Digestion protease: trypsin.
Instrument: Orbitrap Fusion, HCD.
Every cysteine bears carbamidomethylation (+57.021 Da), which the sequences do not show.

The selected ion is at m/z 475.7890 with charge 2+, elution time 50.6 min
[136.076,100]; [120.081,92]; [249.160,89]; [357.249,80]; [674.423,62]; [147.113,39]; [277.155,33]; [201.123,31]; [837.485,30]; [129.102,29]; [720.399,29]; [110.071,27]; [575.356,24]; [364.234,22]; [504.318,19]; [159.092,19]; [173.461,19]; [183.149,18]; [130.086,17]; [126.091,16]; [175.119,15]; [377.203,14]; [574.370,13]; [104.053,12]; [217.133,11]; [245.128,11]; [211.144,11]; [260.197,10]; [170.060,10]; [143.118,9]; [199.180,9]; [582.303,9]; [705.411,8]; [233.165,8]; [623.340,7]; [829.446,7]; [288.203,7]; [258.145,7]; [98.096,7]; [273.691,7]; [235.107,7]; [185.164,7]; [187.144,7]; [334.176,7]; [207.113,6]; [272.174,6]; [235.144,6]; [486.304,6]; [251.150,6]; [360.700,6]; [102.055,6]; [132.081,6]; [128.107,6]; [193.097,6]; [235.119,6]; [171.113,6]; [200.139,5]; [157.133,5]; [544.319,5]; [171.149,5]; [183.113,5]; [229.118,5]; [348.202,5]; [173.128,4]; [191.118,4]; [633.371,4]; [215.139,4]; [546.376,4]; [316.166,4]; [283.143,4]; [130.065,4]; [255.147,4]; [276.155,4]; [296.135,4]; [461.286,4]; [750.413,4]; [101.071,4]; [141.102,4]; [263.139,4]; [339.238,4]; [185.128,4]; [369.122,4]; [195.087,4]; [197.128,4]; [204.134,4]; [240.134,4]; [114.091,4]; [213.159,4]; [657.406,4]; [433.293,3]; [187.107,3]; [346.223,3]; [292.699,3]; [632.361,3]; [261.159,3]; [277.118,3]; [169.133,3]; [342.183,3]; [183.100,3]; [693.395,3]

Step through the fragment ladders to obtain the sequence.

From precursor m/z 475.7890 and charge 2+, the neutral mass comes to 949.563 Da.

y ions in order from the C-terminus, measured from water plus a proton (19.018):
y1 147.113: +128.095 = K
y2 260.197: +113.084 = L/I
y3 357.249: +97.052 = P
y4 504.318: +147.069 = F
y5 575.356: +71.038 = A
y6 674.423: +99.067 = V
y7 837.485: +163.062 = Y
Subtracting the last y ion from MH+: 113.09 = L/I

The sequence assigned to this spectrum is IYVAFPIK, and its computed mass is 949.564 Da. These steps cannot tell L from I.

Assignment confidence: high
Assignments: 136.076 = immonium Y | 120.081 = immonium F | 249.160 = a_2 | 357.249 = y_3 | 674.423 = y_6 | 147.113 = y_1 | 277.155 = b_2 | 837.485 = y_7 | 129.102 = y_1-H2O | 575.356 = y_5 | 504.318 = y_4 | 183.149 = int PI-CO | 130.086 = y_1-NH3 | 217.133 = int FP-CO | 245.128 = int FP | 211.144 = int PI | 260.197 = y_2 | 143.118 = int VA-CO | 334.176 = int YVA | 235.144 = int YV-CO | 486.304 = y_4-H2O | 171.113 = int VA | 316.166 = int AFP | 263.139 = int YV | 339.238 = y_3-H2O